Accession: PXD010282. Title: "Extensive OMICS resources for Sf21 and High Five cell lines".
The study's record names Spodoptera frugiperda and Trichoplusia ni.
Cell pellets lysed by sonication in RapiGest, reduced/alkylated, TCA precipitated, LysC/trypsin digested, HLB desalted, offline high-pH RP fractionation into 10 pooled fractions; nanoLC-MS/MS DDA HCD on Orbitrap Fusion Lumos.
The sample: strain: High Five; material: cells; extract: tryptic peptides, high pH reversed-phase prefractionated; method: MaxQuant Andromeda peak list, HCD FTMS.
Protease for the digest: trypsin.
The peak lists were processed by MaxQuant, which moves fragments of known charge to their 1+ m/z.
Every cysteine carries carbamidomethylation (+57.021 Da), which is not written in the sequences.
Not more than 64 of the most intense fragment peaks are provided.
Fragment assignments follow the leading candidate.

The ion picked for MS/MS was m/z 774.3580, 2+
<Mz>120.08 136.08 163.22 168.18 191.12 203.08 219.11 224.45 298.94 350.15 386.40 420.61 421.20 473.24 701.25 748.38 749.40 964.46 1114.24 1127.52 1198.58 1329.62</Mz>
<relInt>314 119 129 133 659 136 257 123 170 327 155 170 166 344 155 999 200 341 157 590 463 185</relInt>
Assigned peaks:
y6	748.38
y8	964.46
y9	1127.52
y10	1198.58
y11	1329.62
b2	219.11
b3	350.15
a2	191.12
internal MA	203.08
internal PLFD	473.24
imm(F)	120.08
imm(Y)	136.08
Best hit: AFMAYSEPLFDEK [90%]
PTMs: none; Chemical formula: C72H102N14O22S; Precursor mass error: +0.0 ppm; Share of listed intensity explained: 75%; Bonds covered: 5 of 12; Neutral mass: 1546.701 Da